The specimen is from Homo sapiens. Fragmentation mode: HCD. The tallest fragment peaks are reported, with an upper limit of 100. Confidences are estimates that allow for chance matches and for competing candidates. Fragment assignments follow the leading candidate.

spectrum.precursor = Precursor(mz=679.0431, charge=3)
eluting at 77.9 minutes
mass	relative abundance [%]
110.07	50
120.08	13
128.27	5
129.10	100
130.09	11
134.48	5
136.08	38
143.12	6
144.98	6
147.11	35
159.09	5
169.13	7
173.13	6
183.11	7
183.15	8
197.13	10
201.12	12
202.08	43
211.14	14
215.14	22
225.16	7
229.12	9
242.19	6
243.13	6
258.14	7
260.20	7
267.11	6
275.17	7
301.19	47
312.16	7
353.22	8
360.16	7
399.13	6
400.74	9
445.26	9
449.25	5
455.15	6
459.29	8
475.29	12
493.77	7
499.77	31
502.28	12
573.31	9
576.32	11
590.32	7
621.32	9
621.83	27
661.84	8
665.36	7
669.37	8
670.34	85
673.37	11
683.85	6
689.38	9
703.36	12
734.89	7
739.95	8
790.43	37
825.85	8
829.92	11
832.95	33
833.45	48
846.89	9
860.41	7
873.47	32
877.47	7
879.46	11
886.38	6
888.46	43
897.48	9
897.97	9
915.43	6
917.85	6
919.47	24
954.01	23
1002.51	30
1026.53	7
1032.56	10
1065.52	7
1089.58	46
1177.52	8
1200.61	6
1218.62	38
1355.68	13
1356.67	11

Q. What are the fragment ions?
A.
m/z 110.07: imm(H)
m/z 129.10: y1-18
m/z 130.09: y1-17
m/z 147.11: y1
m/z 225.16: b2-17
m/z 242.19: b2
m/z 260.20: y2
m/z 275.17: b5-18^2
m/z 353.22: b3-18
m/z 400.74: b7-17^2
m/z 475.29: y4
m/z 493.77: b9-17^2
m/z 502.28: b9^2
m/z 576.32: internal PVLHE
m/z 590.32: y5
m/z 665.36: b12-17^2
m/z 673.37: precursor-17^3
m/z 689.38: y6
m/z 734.89: y13^2
m/z 790.43: y7
m/z 832.95: y15^2
m/z 833.45: y15^2 13C
m/z 879.46: b16-18^2
m/z 888.46: b16^2
m/z 919.47: y8
m/z 954.01: y17^2
m/z 1032.56: y9
m/z 1089.58: y10
m/z 1200.61: y11-18
m/z 1218.62: y11
m/z 1355.68: y12

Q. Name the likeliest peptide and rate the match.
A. KLEPVLHEGLETVDNTLK
How sure: confident

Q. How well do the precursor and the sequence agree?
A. Calculated m/z: 679.0405; error: +3.8 ppm.

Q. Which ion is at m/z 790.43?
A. The identity of the m/z 790.43 peak is y7: the last 7 residues (TVDNTLK), charge 1+.